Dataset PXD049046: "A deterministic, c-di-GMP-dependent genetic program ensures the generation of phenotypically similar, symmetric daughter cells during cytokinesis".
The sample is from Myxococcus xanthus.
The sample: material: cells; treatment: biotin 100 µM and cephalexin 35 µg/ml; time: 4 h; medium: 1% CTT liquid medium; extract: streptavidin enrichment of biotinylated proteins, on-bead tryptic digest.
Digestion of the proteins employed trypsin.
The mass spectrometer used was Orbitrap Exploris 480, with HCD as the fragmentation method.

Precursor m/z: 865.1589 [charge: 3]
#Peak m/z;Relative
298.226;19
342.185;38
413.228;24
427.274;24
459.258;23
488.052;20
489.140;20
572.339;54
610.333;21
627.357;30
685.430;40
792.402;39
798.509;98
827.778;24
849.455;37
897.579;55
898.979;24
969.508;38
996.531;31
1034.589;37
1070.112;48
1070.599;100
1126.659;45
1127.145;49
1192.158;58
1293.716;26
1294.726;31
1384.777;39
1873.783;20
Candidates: {"LPMIATLNDLKEEDLVIILSQPK": "99%"}
Molecular formula: C117H201N27O36S
Cleavages seen: 12 of 22
Protein's organism: Myxococcus xanthus
Neutral mass: 2592.455 Da
Residues the ladder does not order: L1-P2, L7-D9, L10-D14, S20-K23
Fragment annotation: 798.509 (y7); 1192.158 (y21++); 897.579 (y8); 572.339 (y5); 1070.112 (y19++); 1126.659 (y20++); 685.430 (y6); 792.402 (b14++); 969.508 (b9); 342.185 (b3); 1034.589 (y18++); 627.357 (b6); 459.258 (y4)